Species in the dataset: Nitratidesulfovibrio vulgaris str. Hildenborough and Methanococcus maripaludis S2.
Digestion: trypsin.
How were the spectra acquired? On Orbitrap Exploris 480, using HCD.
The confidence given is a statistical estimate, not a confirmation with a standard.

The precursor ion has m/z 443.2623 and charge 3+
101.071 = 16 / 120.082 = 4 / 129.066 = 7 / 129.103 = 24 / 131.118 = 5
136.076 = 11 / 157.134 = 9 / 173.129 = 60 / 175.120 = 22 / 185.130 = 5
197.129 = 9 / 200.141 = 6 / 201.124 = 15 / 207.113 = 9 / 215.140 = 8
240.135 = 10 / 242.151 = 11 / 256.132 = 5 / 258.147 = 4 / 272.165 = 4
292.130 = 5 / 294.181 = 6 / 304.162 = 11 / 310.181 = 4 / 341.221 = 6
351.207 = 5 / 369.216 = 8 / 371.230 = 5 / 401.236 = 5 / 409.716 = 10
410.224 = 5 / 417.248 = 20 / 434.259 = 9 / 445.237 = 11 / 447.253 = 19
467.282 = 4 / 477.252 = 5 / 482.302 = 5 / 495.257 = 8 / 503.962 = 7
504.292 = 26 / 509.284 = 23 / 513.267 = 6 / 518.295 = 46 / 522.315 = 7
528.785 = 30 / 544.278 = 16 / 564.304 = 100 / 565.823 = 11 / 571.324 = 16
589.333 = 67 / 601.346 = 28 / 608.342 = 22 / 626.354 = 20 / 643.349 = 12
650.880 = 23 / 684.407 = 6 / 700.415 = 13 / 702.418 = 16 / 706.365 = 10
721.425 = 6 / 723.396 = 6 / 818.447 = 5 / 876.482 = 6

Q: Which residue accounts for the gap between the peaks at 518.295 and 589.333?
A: Difference 71.038, in line with alanine (A) (residue mass 71.037).

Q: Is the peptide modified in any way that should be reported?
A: No.

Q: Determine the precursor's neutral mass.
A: 1326.765 Da, found by subtracting 1.00728 from the m/z and multiplying the difference by 3.

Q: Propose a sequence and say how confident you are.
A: EKPGTLLATIER (secure)

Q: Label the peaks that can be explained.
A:
* 175.120 = y1
* 240.135 = b2-H2O
* 256.132 = int PGT
* 258.147 = b2
* 304.162 = y2
* 369.216 = int PGTL
* 417.248 = y3
* 482.302 = int PGTLL
* 495.257 = b5-H2O
* 504.292 = b10-NH3(2+)
* 513.267 = b5
* 518.295 = y4
* 571.324 = y5-H2O
* 589.333 = y5
* 608.342 = b6-H2O
* 626.354 = b6
* 684.407 = y6-H2O
* 702.418 = y6
* 721.425 = b7-H2O

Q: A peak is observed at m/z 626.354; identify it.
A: The peak at m/z 626.354 is the ion b6, which here means the first 6 residues (EKPGTL), charge 1+.

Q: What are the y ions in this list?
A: y1, y2, y3, y4, y5 and y6.